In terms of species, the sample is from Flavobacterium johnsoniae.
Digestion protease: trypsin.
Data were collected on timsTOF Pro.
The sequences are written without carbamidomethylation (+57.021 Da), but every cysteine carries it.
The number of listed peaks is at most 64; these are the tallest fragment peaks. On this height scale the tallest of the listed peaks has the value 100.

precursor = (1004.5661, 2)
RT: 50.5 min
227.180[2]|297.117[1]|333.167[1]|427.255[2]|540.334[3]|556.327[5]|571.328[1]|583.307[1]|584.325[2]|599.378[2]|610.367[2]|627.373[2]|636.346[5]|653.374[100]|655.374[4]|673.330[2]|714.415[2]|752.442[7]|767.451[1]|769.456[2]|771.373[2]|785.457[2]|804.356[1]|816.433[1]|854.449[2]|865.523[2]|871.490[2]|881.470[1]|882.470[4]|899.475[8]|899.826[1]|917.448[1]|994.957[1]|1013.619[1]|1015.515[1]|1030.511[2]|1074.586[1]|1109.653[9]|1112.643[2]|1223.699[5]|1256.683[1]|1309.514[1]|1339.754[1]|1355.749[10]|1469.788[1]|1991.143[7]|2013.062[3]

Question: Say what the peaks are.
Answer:
mz,ion
556.327,y5
653.374,y6 +P
752.442,y7 +V
865.523,y8 +L
1109.653,y10 +PF
1223.699,y11 +N
540.334,b5
627.373,b6 +S
714.415,b7 +S
899.475,b9 +AN
1256.683,b12 +PFL
1355.749,b13 +V
636.346,y6-NH3
881.470,b9-H2O
882.470,b9-NH3
599.378,a6
871.490,a9
427.255,int. ILEA

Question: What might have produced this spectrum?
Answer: LILEASSANPFLVPPGNIR
Chance of being right: 99%
Other possibilities: none found